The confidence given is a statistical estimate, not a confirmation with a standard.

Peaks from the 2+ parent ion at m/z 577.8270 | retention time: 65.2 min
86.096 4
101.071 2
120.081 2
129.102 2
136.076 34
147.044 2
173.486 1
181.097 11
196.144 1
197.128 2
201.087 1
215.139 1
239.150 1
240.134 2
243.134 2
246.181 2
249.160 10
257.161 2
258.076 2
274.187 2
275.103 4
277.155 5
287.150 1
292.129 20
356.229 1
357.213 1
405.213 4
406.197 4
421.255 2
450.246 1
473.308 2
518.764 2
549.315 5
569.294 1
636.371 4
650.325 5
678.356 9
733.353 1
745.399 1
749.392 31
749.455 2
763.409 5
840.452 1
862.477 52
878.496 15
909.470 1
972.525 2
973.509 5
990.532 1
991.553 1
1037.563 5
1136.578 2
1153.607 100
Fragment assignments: {"86.096": "immonium L/I", "101.071": "immonium Q", "136.076": "immonium Y", "246.181": "y2", "249.160": "a2", "277.155": "b2", "356.229": "y3-H2O", "357.213": "y3-NH3", "406.197": "b3", "473.308": "y4", "636.371": "y5", "749.455": "y6", "763.409": "b6-H2O", "878.496": "y7", "909.470": "b7", "1037.563": "b8"}
Possible sequences:
1. YIEIYVQKV, high, 99%
Molecular formula: C56H87N11O15; Mass error: +1.0 ppm; Intensity explained: 25%; Bonds covered: 6 of 8; Neutral mass: 1153.639 Da; Order taken from the database: Y1-I2, V6-Q7
Probable co-eluting peptide: YQIAEQFRV, charge 2, m/z 577.30; its peaks: y2 274.187, b2 292.129, b3 405.213, y3 421.255, y4 549.315, y5 678.356, b6 733.353, y6 749.392, y7 862.477, y8 990.532

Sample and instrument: The sample analysed here came from Homo sapiens. Recorded for this sample: run type: fraction series; strain: SK-N-MC expressing HLA-A*02:01; material: cells; health: Ewing sarcoma; treatment: untreated; extract: HLA class I peptides (bb7.2 immunoprecipitation); fraction: 2. The workflow contained no protease digestion step. Analysis was carried out on Orbitrap Fusion.